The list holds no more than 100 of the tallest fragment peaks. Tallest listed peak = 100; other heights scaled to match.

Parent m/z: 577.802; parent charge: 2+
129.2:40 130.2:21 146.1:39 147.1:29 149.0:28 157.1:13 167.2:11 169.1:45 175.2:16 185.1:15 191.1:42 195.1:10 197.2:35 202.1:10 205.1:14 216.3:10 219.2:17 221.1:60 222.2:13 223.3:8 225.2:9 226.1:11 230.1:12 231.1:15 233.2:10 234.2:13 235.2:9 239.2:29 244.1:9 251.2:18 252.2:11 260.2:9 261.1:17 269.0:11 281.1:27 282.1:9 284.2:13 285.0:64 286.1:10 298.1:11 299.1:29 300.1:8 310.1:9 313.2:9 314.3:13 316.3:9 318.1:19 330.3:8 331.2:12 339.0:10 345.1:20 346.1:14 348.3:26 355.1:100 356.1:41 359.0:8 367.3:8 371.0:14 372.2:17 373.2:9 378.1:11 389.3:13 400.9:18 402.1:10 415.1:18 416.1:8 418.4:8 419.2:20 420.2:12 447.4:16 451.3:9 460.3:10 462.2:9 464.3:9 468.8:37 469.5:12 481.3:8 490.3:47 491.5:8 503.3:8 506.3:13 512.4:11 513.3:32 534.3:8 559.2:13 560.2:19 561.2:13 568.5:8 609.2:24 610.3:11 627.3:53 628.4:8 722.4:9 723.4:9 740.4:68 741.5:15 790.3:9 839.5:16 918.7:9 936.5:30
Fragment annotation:
y(6) 740.4
y(5) 627.3
y(4) 490.3
a(2) 191.1
y(1)-18 129.2
y(8)(2+) 468.8
y(8) 936.5
y(1) 147.1
b(2) 219.2
y(3)-17 372.2
y(2) 261.1
y(7) 839.5
y(6)+i 741.5
y(3) 389.3
b(3)-18 298.1
y(6)-18 722.4
y(2)-17 244.1
b(3) 316.3
y(5)+i 628.4
What it could be:
1. MSPVLHTQNK, probability 99%
Mods: none
Chemical formula: C49H83N15O15S
Backbone bonds with an ion: 8 of 9
Organism: Homo sapiens
Termini: one end was not made by the enzyme
Order not fixed by the main ion series: M1-S2

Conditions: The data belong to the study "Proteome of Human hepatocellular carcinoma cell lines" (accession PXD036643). Sample origin: Homo sapiens. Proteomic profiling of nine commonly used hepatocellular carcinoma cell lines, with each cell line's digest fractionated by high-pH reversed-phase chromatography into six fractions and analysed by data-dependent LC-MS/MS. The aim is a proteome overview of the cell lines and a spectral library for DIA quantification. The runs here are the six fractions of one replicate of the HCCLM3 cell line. Experimental condition: run type: fraction series; strain: HCCLM3; material: cultured cells; health: hepatocellular carcinoma; medium: DMEM with 10% fetal bovine serum; extract: whole-cell lysate tryptic peptides, high-pH reversed-phase fractionated; fraction: 3. Peptides were produced with trypsin as the protease. These are HCD spectra acquired on Q Exactive HF. Fragment m/z values are accurate only to about 0.5.